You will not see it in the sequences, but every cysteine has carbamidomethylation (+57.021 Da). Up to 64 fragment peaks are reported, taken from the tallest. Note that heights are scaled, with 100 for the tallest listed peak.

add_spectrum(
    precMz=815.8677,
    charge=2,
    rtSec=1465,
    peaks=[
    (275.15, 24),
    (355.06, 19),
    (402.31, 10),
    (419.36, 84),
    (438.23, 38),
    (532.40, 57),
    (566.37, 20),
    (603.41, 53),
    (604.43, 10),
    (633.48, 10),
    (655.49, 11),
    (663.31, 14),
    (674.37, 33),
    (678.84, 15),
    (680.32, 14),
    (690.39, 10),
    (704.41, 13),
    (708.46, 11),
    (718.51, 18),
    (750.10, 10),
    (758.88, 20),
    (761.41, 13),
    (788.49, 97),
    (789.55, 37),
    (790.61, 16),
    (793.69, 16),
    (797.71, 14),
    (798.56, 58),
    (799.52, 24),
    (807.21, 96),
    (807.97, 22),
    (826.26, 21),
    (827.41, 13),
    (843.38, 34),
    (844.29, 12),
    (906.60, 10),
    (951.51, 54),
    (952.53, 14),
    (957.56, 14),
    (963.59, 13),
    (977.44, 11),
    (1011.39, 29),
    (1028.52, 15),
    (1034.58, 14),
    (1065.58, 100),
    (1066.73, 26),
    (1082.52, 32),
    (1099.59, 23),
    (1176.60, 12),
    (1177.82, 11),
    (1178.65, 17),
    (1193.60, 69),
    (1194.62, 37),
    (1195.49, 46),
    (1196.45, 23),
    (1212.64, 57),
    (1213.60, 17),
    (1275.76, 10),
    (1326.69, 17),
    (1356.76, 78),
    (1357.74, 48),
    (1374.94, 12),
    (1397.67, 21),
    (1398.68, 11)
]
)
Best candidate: NCYQNYNAAINASK (prob. 0.99)
Modified residues: only the fixed ones
Theoretical neutral mass: 1629.7206 Da
Backbone bonds with an ion: 12 of 13
Observed mass: 1629.721 Da
Residues the ladder does not order: S13-K14
Ions assigned:
275.15 → b2
402.31 → y4-NH3
419.36 → y4
438.23 → b3
532.40 → y5
566.37 → b4
603.41 → y6
604.43 → y6 M+1
663.31 → b5-NH3
674.37 → y7
678.84 → y12++
680.32 → b5
758.88 → y13++
788.49 → y8
789.55 → y8 M+1
807.21 → parent-H2O++
826.26 → b6-NH3
827.41 → b6-NH3 M+1
843.38 → b6
844.29 → b6 M+1
951.51 → y9
952.53 → y9 M+1
957.56 → b7
1011.39 → b8-NH3
1028.52 → b8
1065.58 → y10
1066.73 → y10 M+1
1082.52 → b9-NH3
1099.59 → b9
1176.60 → y11-NH3
1193.60 → y11
1194.62 → y11 M+1
1212.64 → b10
1213.60 → b10 M+1
1326.69 → b11
1356.76 → y12
1357.74 → y12 M+1
1397.67 → b12
1398.68 → b12 M+1

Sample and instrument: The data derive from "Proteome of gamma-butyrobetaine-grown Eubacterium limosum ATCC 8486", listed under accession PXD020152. Taxonomy: Eubacterium limosum. Sample conditions: strain: ATCC 8486; genome: CP019962.1; material: cells; treatment: gamma-butyrobetaine as growth substrate; dose: 50 mM; medium: defined anaerobic low salt medium. Proteolysis: trypsin. Acquired on Orbitrap Fusion. Fragment tolerance: 0.5 m/z.